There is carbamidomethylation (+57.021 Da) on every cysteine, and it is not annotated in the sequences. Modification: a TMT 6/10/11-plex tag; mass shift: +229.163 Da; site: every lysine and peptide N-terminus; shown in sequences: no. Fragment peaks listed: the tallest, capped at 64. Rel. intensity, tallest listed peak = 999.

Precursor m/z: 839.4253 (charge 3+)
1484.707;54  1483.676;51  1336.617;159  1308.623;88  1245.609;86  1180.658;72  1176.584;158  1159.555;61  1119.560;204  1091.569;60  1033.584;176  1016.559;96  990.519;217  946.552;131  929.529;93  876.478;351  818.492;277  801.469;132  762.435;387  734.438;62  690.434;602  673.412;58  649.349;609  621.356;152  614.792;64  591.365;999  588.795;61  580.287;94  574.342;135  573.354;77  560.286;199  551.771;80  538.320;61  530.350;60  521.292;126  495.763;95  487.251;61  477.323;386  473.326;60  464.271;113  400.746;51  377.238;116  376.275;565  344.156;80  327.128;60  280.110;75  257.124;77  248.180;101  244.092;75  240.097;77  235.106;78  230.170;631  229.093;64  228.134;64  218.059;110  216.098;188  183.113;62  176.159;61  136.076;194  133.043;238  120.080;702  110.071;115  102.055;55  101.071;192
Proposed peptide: FSGQLNNEGCFSQQVNTK (very high)
Modifications: only the fixed ones; Chemical formula: C102[13C]8H172N28[15N]2O35S; Monoisotopic mass: 2515.2531 Da; Share of listed intensity explained: 84%; Bond coverage: 17 of 17; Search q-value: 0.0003; From protein: Alpha-2-macroglobulin variant 23 (A2M, K4JF16); Position in protein: 290-307; Taxon: Bos taurus; Precursor neutral mass: 2515.254 Da; Order not shown by the fragments: none
What each peak is: 591.365 = y3; 120.080 = immonium F; 230.170 = whole tag; 649.349 = b4; 690.434 = y4; 376.275 = y1; 762.435 = b5; 477.323 = y2; 876.478 = b6; 818.492 = y5; 133.043 = immonium C(cam); 990.519 = b7; 1119.560 = b8; 101.071 = immonium Q; 216.098 = int SQ; 1033.584 = y7; 1336.617 = b10; 1176.584 = b9; 621.356 = a4; 574.342 = y3-NH3; 801.469 = y5-NH3; 946.552 = y6; 521.292 = b3; 377.238 = b1; 464.271 = b2; 218.059 = int GC; 1016.559 = y7-NH3; 929.529 = y6-NH3; 1308.623 = a10; 344.156 = int SQQ; 235.106 = int FS; 573.354 = y3-H2O; 257.124 = int QQ; 244.092 = int NE; 1180.658 = y8; 229.093 = int NN; 228.134 = int LN; 734.438 = a5; 1159.555 = b9-NH3; 1091.569 = a8; 673.412 = y4-NH3; 102.055 = immonium E; 400.746 = y5-H2O^2; 1483.676 = b11

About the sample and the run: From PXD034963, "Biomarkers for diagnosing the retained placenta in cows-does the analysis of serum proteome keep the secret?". The analysed material came from Bos taurus. The sample: material: serum; time: 12-24 h after calving; mixed groups: retained placenta and physiologic puerperium samples plus pooled internal standard. enzyme=trypsin. The peptides were measured on Q Exactive.